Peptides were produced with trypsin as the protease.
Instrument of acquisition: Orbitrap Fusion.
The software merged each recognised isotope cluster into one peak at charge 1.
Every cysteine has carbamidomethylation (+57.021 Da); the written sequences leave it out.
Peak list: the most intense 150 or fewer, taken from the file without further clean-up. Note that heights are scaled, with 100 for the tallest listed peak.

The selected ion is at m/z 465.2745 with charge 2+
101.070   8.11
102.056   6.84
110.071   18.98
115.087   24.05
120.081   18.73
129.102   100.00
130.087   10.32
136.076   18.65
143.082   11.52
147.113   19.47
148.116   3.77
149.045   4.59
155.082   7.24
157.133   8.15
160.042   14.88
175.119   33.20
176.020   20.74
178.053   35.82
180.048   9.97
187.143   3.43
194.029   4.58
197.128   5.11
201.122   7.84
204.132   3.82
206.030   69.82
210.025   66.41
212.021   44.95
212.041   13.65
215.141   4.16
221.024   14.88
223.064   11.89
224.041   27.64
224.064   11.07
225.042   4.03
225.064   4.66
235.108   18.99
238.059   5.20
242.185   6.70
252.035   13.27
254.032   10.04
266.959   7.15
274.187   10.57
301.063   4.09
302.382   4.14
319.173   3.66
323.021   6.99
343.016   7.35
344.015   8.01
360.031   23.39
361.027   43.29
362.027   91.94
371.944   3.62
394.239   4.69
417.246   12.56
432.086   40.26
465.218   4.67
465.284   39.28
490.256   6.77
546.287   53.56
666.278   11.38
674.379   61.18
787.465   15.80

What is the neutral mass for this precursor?
Multiplying (m/z − 1.00728) by 2 gives a neutral mass of 928.534 Da.

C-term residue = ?
The residue is arginine (R).

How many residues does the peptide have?
It has 8 residues.

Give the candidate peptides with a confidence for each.
AALKELER
Conf.: fairly confident
Could also be: none found

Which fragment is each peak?
imm. E 102.06
a2 115.09
b2 143.08
y1 175.12
y6^2 394.24
y3 417.25
y4 546.29
y5 674.38
y6 787.47